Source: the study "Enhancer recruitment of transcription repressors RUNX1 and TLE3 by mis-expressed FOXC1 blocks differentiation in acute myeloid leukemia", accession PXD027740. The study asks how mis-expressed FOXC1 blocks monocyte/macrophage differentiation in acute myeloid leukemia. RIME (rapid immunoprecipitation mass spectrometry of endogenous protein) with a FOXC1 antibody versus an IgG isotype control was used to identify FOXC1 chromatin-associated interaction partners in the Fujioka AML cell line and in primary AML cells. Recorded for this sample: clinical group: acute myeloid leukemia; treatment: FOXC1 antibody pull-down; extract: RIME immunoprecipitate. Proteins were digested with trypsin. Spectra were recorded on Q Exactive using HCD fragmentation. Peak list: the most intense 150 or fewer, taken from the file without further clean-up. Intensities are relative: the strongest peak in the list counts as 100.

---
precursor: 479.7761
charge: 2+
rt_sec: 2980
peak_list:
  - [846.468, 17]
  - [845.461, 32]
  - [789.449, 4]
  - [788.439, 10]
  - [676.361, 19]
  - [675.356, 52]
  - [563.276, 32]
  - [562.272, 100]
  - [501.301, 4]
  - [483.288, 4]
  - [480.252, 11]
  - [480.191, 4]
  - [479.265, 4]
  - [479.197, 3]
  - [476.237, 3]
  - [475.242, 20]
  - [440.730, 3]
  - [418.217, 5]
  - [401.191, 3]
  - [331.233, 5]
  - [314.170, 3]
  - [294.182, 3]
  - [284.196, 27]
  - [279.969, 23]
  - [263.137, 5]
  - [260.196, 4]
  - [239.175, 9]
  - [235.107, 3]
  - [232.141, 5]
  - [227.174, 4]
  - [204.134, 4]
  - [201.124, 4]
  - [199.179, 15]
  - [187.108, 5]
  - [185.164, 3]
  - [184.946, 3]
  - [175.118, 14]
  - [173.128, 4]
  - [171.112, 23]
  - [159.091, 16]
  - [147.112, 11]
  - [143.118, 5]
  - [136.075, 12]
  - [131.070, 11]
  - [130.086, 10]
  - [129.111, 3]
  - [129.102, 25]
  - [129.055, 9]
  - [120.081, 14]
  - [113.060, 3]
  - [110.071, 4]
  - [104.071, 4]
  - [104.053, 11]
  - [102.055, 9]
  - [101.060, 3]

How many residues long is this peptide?
9 residues in total.

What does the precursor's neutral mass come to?
957.538 Da = 2 × (m/z − 1.00728).

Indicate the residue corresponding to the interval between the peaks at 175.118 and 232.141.
The difference is 57.023, which corresponds to glycine (G), residue mass 57.021.

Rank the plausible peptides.
  LGLISGWGR - 99%

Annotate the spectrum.
143.12,a2+
159.09,immonium W
171.11,b2+
173.13,int(IS-CO)
175.12,y1+
199.18,int(LI-CO)
201.12,int(IS)
227.17,int(LI)
232.14,y2+
284.20,b3+
401.19,y3-NH3+
418.22,y3+
475.24,y4+
562.27,y5+
563.28,y5+ isotope
675.36,y6+
676.36,y6+ isotope
788.44,y7+
789.45,y7+ isotope
845.46,y8+
846.47,y8+ isotope